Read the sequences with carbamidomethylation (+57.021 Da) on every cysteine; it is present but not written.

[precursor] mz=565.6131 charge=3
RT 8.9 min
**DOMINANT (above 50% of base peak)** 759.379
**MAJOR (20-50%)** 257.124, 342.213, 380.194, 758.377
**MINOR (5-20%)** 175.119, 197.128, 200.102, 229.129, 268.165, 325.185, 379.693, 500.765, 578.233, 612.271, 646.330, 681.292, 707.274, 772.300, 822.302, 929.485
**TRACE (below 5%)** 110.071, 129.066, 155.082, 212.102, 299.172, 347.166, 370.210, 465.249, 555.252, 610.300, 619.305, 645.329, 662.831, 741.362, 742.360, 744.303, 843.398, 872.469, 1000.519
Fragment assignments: immonium H = 110.071; y11-H2O²⁺ = 610.300; y11²⁺ = 619.305; y6 = 742.360; y7 = 843.398
Candidate peptides: {"ENTLGTVHTHSAHYK": 0.60}

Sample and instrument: Biological source: Bos taurus. Digested with trypsin. Instrument and fragmentation method: Q Exactive HF, HCD.